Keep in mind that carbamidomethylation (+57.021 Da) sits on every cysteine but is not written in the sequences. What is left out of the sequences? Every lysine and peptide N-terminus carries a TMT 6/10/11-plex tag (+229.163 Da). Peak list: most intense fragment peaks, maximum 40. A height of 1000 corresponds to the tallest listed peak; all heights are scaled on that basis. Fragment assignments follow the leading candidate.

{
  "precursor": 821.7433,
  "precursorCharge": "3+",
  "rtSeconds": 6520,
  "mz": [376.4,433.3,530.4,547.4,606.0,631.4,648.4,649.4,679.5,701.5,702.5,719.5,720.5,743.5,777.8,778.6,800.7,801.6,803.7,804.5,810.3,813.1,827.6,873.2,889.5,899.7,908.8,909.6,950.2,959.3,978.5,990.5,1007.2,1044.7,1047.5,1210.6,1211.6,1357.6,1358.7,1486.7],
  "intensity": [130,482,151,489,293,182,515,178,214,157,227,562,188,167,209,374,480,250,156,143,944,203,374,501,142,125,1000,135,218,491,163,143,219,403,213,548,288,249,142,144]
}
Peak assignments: 376.4 -> y1 +K, 433.3 -> y2 +G, 547.4 -> y3 +N, 648.4 -> y4 +T, 719.5 -> y5 +A, 978.5 -> y7 +CV, 889.5 -> b6, 990.5 -> b7 +T, 1047.5 -> b8 +G, 1210.6 -> b9 +Y, 606.0 -> b9²⁺, 1357.6 -> b10 +F, 679.5 -> b10²⁺, 743.5 -> b11²⁺ +Q, 873.2 -> b13²⁺ +CV, 908.8 -> b14²⁺ +A, 959.3 -> b15²⁺ +T, 1044.7 -> b17²⁺ +NG, 530.4 -> y3-NH3, 631.4 -> y4-NH3, 701.5 -> y5-H2O, 702.5 -> y5-NH3, 899.7 -> b14-H2O²⁺, 950.2 -> b15-H2O²⁺, 1007.2 -> b16-H2O²⁺, 649.4 -> y4 iso1, 720.5 -> y5 iso1, 1211.6 -> b9 iso1, 1358.7 -> b10 iso1
Candidate peptides:
1. NLDTTDTGYFQCVATNGK 99%
Formula: C100[13C]8H169N25[15N]2O36S
Calculated mass: 2462.2153 Da
Intensity explained: 72%
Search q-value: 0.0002
From protein: Inactive tyrosine-protein kinase transmembrane receptor ROR1 (ROR1, Q01973)
Protein's organism: Homo sapiens
Measured neutral mass: 2462.208 Da
Residues the ladder does not order: N1-D6, C12-V13

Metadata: The sample derives from Homo sapiens. The peptides result from digestion with trypsin. The peptide ions were fragmented by CID; the mass spectrometer was Orbitrap Fusion Lumos. MS2 resolution: low (0.5 m/z tolerance).